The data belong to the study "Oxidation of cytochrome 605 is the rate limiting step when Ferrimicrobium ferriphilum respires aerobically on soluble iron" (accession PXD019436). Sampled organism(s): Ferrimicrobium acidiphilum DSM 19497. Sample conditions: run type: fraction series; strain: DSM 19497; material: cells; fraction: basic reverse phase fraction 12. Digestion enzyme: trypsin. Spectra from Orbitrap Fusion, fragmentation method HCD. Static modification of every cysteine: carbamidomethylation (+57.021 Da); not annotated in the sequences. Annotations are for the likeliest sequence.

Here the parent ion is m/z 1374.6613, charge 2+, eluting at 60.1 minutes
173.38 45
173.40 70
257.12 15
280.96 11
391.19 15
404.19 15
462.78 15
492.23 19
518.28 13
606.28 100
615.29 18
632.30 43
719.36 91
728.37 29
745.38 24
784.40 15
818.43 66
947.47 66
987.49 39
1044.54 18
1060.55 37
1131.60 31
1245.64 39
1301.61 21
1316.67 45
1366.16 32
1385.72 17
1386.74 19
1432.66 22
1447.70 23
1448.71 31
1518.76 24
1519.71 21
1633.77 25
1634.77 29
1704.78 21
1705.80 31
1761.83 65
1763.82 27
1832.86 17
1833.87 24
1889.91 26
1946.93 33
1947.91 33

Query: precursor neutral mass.
2747.308 Da, the result of (m/z minus 1.00728) times 2.

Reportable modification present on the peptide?
No, nothing to report.

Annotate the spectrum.
391.19: y3 +DEK, 492.23: y4 +T, 606.28: y5 +N, 719.36: y6 +I, 818.43: y7 +V, 947.47: y8 +E, 1060.55: y9 +L, 1131.60: y10 +A, 1245.64: y11 +N, 1316.67: y12 +A, 1447.70: y13 +M, 1518.76: y14 +A, 1633.77: y15 +D, 1704.78: y16 +A, 1761.83: y17 +G, 1832.86: y18 +A, 1889.91: y19 +G, 1946.93: y20 +G, 257.12: b3 +AAN, 404.19: b4 +F, 632.30: b6 +LD, 745.38: b7 +L, 987.49: b11, 1301.61: b15, 1432.66: b16 +M, 615.29: b6-NH3, 728.37: b7-NH3, 784.40: b8-H2O, 1366.16: p-NH3(2+), 1448.71: y13 M+1, 1634.77: y15 M+1, 1833.87: y18 M+1

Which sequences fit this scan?
1. AANFLDLGGGAGADAMANALEVINTDEK (high, 99%)

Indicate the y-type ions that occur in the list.
y3, y4, y5, y6, y7, y8, y9, y10, y11, y12, y13, y14, y15, y16, y17, y18, y19 and y20.